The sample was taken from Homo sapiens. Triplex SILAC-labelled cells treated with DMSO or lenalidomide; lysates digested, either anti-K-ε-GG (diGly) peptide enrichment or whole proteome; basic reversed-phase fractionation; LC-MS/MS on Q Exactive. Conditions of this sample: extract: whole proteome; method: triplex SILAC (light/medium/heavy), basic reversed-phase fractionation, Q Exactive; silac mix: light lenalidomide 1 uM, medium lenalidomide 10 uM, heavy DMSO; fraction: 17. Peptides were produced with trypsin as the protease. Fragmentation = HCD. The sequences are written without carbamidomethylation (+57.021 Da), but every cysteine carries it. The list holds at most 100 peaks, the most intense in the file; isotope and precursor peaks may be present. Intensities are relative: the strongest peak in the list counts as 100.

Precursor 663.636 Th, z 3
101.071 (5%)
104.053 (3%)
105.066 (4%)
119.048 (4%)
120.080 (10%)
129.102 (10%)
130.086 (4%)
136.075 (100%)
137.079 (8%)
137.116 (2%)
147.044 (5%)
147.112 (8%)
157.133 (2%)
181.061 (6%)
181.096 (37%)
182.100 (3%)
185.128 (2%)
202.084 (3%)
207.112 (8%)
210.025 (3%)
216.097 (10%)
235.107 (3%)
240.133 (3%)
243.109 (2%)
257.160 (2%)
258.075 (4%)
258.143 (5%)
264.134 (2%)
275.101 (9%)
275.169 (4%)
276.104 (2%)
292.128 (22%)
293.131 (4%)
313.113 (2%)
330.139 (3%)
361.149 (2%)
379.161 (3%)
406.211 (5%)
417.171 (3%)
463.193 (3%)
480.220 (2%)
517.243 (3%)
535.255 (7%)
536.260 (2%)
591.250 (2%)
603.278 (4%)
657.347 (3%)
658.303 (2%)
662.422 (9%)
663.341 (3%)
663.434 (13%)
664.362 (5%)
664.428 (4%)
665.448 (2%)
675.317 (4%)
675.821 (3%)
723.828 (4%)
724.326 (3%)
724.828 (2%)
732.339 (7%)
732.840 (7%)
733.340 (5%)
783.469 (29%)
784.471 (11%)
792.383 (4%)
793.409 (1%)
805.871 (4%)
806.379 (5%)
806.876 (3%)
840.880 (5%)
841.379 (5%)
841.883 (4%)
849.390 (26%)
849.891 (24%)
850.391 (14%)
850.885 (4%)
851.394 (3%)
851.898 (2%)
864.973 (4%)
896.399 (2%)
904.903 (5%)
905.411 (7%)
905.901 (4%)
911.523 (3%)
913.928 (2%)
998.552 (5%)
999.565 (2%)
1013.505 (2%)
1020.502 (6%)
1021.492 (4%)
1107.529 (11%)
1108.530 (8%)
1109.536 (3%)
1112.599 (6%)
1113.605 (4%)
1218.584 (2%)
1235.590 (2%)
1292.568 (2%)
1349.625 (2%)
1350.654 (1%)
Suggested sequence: YQSFNNQSDLEKEMQK
Match probability: 99%
Monoisotopic mass: 1987.8946 Da
Protein match: DNA primase small subunit (PRIM1, P49642)
Location: 57-72
Organism: Homo sapiens
Observed mass: 1987.886 Da
Order taken from the database: Y1-Q2, D9-L10, E11-K12
Explained peaks:
imm(Q) 101.071
imm(M) 104.053
imm(F) 120.080
y1-H2O 129.102
y1-NH3 130.086
imm(Y) 136.075
imm(Y) isotope 137.079
y1 147.112
SF-CO internal 207.112
QS internal 216.097
SF internal 235.107
NQ internal 243.109
y2-H2O 257.160
y2-NH3 258.143
a2 264.134
b2-NH3 275.101
y2 275.169
b2-NH3 isotope 276.104
b2 292.128
b2 isotope 293.131
NQS internal 330.139
b3-H2O 361.149
b3 379.161
y3 406.211
SFNN internal 463.193
y4-H2O 517.243
y4 535.255
y4 isotope 536.260
y11++ 675.317
y11++ isotope 675.821
y12-NH3++ 723.828
y12-NH3++ isotope 724.326
y12-NH3++ 2nd isotope 724.828
y12++ 732.339
y12++ isotope 732.840
y12++ 2nd isotope 733.340
y6 792.383
y13++ 805.871
y13++ isotope 806.379
y13++ 2nd isotope 806.876
y14-NH3++ 840.880
y14-NH3++ isotope 841.379
y14-NH3++ 2nd isotope 841.883
y14++ 849.390
y14++ isotope 849.891
y14++ 2nd isotope 850.391
y14++ 3rd isotope 850.885
y15-NH3++ 904.903
y15-NH3++ isotope 905.411
y8 1020.502
y9 1107.529
y9 isotope 1108.530
y9 2nd isotope 1109.536
y10 1235.590
y11 1349.625